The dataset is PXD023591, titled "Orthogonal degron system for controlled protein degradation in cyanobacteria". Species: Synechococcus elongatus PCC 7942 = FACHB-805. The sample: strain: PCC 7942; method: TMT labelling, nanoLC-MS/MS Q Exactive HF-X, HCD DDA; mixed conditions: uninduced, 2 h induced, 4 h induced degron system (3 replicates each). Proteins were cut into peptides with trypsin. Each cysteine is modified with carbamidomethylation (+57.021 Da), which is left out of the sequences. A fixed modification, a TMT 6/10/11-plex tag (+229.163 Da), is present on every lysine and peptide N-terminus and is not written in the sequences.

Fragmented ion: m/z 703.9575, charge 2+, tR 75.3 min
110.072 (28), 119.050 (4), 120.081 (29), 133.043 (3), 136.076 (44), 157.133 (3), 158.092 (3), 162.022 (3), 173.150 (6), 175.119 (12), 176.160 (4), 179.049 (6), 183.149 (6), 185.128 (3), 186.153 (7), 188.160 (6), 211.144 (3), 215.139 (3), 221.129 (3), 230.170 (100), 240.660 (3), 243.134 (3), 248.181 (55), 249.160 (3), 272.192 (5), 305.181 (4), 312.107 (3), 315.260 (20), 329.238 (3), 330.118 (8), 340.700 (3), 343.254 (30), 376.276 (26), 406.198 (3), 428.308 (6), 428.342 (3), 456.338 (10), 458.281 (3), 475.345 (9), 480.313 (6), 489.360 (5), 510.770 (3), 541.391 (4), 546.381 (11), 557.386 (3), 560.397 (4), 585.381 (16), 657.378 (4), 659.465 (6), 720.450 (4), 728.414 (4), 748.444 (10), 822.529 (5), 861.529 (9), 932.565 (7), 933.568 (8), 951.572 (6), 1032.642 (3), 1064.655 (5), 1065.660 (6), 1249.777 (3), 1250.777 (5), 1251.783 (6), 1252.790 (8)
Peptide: RFTNLAVK, 90%
Molecular formula: C59[13C]8H113N15[15N]2O15
Precursor error: +13.7 ppm
Cleavages seen: 4 of 7
Residues the ladder does not order: R1-N4
Explained peaks:
110.072 28 unknown
119.050 4 unknown
120.081 29 immonium F
133.043 3 unknown
136.076 44 unknown
157.133 3 unknown
158.092 3 unknown
162.022 3 unknown
173.150 6 unknown
175.119 12 unknown
176.160 4 unknown
179.049 6 unknown
183.149 6 unknown
185.128 3 unknown
186.153 7 unknown
188.160 6 unknown
211.144 3 unknown
215.139 3 unknown
221.129 3 unknown
230.170 100 intact tag
240.660 3 unknown
243.134 3 unknown
248.181 55 unknown
249.160 3 unknown
272.192 5 unknown
305.181 4 unknown
312.107 3 unknown
315.260 20 unknown
329.238 3 unknown
330.118 8 unknown
340.700 3 unknown
343.254 30 unknown
376.276 26 y1
406.198 3 unknown
428.308 6 unknown
428.342 3 unknown
456.338 10 unknown
458.281 3 unknown
475.345 9 y2
480.313 6 unknown
489.360 5 unknown
510.770 3 unknown
541.391 4 unknown
546.381 11 y3
557.386 3 unknown
560.397 4 unknown
585.381 16 unknown
657.378 4 unknown
659.465 6 y4
720.450 4 unknown
728.414 4 unknown
748.444 10 unknown
822.529 5 unknown
861.529 9 unknown
932.565 7 unknown
933.568 8 unknown
951.572 6 unknown
1032.642 3 unknown
1064.655 5 unknown
1065.660 6 unknown
1249.777 3 unknown
1250.777 5 unknown
1251.783 6 unknown
1252.790 8 unknown